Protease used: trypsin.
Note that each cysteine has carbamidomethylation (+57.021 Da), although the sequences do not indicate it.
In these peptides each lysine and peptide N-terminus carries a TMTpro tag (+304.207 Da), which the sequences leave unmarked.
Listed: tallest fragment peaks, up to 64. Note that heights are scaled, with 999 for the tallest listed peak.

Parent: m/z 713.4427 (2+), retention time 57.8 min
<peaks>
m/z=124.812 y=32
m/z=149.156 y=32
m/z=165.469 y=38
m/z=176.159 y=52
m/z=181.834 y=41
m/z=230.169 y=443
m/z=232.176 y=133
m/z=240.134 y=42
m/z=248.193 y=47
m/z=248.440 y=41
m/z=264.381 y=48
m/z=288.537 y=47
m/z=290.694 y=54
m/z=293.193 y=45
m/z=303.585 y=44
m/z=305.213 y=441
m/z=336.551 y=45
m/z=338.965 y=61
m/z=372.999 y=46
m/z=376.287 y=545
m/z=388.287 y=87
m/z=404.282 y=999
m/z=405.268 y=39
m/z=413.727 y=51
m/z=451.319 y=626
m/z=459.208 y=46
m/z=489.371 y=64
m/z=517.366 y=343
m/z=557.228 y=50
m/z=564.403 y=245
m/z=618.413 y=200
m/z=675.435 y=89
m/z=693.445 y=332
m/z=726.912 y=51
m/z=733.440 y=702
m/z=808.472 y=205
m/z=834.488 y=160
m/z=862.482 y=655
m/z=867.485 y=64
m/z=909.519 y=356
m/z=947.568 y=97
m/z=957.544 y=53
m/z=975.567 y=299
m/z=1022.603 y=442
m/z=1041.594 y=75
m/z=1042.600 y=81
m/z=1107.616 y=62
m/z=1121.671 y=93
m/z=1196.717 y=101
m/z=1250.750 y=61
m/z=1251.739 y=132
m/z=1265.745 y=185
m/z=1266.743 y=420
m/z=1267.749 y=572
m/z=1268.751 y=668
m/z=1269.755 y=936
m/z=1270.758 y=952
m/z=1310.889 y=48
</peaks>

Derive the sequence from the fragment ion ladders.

In neutral form, the 2+ precursor at m/z 713.4427 has a mass of 1424.871 Da.

Reading the y ions from the C-terminus, with water plus a proton (19.018) as the start:
y1 451.319: +432.301 = K(+304.21)
y2 564.403: +113.084 = L/I
y3 693.445: +129.042 = E
y4 808.472: +115.027 = D
y5 909.519: +101.047 = T
y6 1022.603: +113.084 = L/I
From the last y ion up to MH+: 403.28 = V with the terminal +304.21

b series (read from the N-terminus; start 1.007, a proton):
b1 404.282: +403.275 = V with the terminal +304.21
b2 517.366: +113.084 = L/I
b3 618.413: +101.047 = T
b4 733.440: +115.027 = D
b5 862.482: +129.042 = E
b6 975.567: +113.085 = L/I
Subtracting water and the last b ion from MH+: 432.30 = K(+304.21)

The assignment is VLTDELK, and calculation gives its mass as 1424.874 Da. These steps cannot tell L from I.

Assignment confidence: high, 99%
Assigned peaks: 305.213 tag ion, 376.287 a1, 404.282 b1, 451.319 y1, 459.208 int LTDE, 489.371 a2, 517.366 b2, 564.403 y2, 618.413 b3, 675.435 y3-18, 693.445 y3, 733.440 b4, 808.472 y4, 834.488 a5, 862.482 b5, 909.519 y5, 947.568 a6, 975.567 b6, 1022.603 y6